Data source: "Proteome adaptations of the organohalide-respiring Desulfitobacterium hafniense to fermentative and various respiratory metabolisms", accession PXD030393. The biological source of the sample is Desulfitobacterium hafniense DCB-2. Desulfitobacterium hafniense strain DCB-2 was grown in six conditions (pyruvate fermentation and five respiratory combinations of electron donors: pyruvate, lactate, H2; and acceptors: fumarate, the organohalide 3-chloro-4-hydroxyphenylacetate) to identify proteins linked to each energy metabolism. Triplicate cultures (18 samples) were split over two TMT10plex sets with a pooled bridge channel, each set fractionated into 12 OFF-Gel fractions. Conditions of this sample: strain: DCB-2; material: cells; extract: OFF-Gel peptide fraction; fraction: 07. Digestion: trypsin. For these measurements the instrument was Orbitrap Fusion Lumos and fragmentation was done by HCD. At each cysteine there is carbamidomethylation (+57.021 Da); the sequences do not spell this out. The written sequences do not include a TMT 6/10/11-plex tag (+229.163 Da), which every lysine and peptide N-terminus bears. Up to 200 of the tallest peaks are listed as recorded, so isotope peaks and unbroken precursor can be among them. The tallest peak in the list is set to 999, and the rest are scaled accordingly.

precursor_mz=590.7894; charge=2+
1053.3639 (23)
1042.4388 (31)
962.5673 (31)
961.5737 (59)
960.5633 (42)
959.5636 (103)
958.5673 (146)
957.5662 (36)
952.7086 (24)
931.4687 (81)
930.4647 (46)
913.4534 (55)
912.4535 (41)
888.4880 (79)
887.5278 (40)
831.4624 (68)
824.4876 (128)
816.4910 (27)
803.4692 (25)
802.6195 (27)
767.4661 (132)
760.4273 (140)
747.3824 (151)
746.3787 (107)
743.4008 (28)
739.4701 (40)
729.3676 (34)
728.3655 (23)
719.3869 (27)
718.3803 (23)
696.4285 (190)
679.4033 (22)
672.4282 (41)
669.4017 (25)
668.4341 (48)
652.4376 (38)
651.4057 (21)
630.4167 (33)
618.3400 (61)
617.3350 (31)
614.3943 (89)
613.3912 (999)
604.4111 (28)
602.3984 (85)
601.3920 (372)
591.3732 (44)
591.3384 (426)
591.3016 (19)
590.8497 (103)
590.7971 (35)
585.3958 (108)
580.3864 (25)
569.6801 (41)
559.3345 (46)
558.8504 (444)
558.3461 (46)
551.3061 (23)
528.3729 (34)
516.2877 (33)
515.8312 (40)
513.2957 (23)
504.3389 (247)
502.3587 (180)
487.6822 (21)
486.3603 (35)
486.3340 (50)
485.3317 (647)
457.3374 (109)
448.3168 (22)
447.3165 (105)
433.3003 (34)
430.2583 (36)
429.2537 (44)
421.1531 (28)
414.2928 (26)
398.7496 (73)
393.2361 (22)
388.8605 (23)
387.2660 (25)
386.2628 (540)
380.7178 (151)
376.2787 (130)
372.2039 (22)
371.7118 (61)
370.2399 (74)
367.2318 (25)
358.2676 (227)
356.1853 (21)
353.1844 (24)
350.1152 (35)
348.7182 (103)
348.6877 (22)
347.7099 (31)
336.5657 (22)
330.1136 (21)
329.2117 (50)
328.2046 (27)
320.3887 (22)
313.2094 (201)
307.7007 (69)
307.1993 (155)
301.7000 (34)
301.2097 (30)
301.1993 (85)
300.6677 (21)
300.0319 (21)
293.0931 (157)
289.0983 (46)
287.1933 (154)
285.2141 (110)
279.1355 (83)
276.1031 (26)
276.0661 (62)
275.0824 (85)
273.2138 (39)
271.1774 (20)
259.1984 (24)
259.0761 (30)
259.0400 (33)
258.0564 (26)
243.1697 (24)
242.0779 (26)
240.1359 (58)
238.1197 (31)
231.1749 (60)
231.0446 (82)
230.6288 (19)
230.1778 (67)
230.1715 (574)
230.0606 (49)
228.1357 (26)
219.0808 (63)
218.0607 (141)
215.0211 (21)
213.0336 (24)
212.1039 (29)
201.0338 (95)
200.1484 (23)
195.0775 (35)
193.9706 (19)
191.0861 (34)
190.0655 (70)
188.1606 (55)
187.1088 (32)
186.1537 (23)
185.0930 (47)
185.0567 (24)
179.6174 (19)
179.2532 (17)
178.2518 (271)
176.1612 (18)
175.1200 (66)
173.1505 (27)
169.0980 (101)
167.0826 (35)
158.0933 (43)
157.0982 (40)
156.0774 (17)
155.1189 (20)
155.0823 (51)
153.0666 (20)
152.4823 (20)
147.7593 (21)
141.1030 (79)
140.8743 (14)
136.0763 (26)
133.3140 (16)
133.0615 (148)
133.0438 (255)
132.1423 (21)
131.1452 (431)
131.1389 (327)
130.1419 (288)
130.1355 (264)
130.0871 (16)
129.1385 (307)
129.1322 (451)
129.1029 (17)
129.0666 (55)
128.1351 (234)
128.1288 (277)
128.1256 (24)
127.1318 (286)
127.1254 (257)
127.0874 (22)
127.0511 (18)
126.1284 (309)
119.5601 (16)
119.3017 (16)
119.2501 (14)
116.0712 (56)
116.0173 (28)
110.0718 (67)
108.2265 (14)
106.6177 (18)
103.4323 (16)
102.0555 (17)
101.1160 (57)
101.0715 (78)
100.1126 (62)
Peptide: GVVQM[Oxidation]AGCN
Match probability: 0.99
Mods: oxidation on M5
Molecular formula: C44[13C]4H82N13[15N]O16S2
Calculated monoisotopic mass: 1179.5579 Da
Precursor mass error: +5.4 ppm
Backbone bonds with an ion: 8 of 8
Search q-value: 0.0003
Protein match: Carbon monoxide dehydrogenase (Dhaf_2798, B8FXA3)
Residues: 460-468
Organism: Desulfitobacterium hafniense
Precursor neutral mass: 1179.564 Da
Peak labels: y1 +N = 133.0615, y2 +C = 293.0931, y3 +G = 350.1152, y4 +A = 421.1531, b1 +G = 287.1933, b2 +V = 386.2628, b3 +V = 485.3317, b4 +Q = 613.3912, b5 +M[Oxidation] = 760.4273, b6 +A = 831.4624, b7 +G = 888.4880, y2-H2O = 275.0824, y2-NH3 = 276.0661, b5-CH4SO = 696.4285, b5-NH3 = 743.4008, b6-CH4SO = 767.4661, b7-CH4SO = 824.4876, a1 = 259.1984, a2 = 358.2676, a3 = 457.3374, a4 = 585.3958, a6 = 803.4692, int. M[Oxidation]AG = 276.1031, int. AGC = 289.0983, imm(Q) = 101.0715, imm(C(cam)) = 133.0438, whole tag = 230.1715, tag reporter = 126.1284, tag reporter = 127.1254, tag reporter = 127.1318, tag reporter = 128.1256, tag reporter = 128.1288, tag reporter = 128.1351, tag reporter = 129.1322, tag reporter = 129.1385, tag reporter = 130.1355, tag reporter = 130.1419, tag reporter = 131.1389, tag reporter = 131.1452, tag reporter 13C = 132.1423, b2 13C = 387.2660, b3 13C = 486.3340, b4 13C = 614.3943